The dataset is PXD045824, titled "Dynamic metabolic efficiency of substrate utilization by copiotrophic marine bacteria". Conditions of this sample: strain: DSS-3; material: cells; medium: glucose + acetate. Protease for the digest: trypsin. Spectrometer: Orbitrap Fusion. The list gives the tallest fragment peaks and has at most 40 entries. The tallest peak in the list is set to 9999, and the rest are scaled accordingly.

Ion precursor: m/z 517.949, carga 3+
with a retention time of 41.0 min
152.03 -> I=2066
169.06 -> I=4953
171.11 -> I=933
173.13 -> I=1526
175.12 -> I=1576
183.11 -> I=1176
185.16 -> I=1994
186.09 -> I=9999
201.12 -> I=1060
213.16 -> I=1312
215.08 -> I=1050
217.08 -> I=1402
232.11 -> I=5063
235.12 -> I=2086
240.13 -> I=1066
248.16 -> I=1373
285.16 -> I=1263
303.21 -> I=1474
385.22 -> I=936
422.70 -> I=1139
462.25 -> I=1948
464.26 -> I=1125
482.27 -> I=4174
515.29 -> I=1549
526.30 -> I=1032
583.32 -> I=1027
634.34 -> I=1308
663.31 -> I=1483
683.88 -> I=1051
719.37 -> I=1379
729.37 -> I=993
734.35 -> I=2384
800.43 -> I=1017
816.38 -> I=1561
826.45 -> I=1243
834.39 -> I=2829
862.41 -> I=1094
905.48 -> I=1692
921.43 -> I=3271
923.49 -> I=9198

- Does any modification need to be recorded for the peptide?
  None to report.

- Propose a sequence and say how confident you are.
  GQVLCKPGSVTPHTK
Estimated probability: 99%
Alternative assignments: -

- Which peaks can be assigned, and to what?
  b2-NH3 (169.06), VT-CO internal (173.13), VT-H2O internal (183.11), VL-CO internal (185.16), b2 (186.09), VT internal (201.12), VL internal (213.16), CK internal (232.11), PH internal (235.12), y2 (248.16), b3 (285.16), y3 (385.22), y9^2+ (462.25), y4-H2O (464.26), y4 (482.27), y10^2+ (526.30), y5 (583.32), y12^2+ (634.34), y13^2+ (683.88), y8 (826.45), y9-H2O (905.48), y9 (923.49)

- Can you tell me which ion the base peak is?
  Identity of m/z 186.09: b2 - the first 2 residues (GQ), charge 1+.